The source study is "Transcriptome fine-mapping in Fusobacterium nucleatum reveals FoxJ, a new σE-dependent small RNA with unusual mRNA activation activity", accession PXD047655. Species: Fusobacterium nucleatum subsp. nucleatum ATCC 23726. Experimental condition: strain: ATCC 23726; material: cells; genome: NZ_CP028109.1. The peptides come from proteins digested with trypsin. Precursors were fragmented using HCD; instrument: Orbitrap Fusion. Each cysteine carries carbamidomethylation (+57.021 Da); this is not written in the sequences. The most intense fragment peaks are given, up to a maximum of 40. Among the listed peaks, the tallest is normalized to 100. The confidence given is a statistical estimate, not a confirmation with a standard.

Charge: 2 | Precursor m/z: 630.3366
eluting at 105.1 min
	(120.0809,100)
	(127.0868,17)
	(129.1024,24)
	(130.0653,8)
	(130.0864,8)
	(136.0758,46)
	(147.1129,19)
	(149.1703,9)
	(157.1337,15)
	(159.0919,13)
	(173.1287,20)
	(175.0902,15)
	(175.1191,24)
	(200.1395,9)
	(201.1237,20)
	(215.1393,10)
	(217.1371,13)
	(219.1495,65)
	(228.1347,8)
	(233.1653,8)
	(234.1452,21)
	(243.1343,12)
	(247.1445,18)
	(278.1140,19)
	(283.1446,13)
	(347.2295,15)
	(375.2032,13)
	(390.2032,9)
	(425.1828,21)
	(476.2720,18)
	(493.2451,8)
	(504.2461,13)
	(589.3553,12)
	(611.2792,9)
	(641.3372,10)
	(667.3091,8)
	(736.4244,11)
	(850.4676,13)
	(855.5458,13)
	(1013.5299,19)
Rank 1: VFYNFLEISK, 0.99
Precursor mass error: -0.9 ppm | Explained intensity: 72% | Bond coverage: 8 of 9 | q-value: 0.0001 | Protein's organism: Fusobacterium nucleatum | Measured neutral mass: 1258.659 Da | Stretches of unproven order: V1-F2
Identified fragments: immonium F 120.0809; y1-H2O 129.1024; y1-NH3 130.0864; immonium Y 136.0758; y1 147.1129; int. IS-CO 173.1287; int. IS 201.1237; int. LE-CO 215.1393; a2 219.1495; y2 234.1452; int. LE 243.1343; b2 247.1445; int. YN 278.1140; y3 347.2295; int. NFL 375.2032; int. FLE 390.2032; int. FYN 425.1828; y4 476.2720; int. NFLE 504.2461; y5 589.3553; y6 736.4244; y7 850.4676; y8 1013.5299